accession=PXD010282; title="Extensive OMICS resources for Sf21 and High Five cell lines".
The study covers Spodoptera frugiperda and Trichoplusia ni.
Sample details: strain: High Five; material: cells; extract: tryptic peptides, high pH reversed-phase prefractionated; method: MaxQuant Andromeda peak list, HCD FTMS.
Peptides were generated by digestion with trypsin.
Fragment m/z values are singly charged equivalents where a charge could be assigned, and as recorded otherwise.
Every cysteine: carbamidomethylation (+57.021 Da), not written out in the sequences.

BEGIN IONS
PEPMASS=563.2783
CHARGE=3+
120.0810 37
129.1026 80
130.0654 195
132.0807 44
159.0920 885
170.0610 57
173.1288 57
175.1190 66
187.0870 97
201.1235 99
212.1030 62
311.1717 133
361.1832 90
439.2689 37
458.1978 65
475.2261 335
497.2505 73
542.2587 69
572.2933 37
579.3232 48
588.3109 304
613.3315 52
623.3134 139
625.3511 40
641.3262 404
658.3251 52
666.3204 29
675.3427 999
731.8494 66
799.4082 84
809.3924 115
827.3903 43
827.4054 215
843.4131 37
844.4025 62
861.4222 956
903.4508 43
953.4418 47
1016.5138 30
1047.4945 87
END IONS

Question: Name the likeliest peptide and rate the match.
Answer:
1. DSKPNVWWSLNGER	very strong

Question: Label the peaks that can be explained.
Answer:
- imm(W), 159.0920
- internal-SL-CO, 173.1288
- y1, 175.1190
- internal-SL, 201.1235
- internal-PN, 212.1030
- internal-PNV, 311.1717
- y3, 361.1832
- internal-KPNV, 439.2689
- y4-NH3, 458.1978
- y4, 475.2261
- internal-PNVW, 497.2505
- b5, 542.2587
- y5, 588.3109
- a6, 613.3315
- b6-H2O, 623.3134
- b6, 641.3262
- y6, 675.3427
- a7, 799.4082
- b7-H2O, 809.3924
- b7, 827.4054
- y7-H2O, 843.4131
- y7-NH3, 844.4025
- y7, 861.4222
- y8, 1047.4945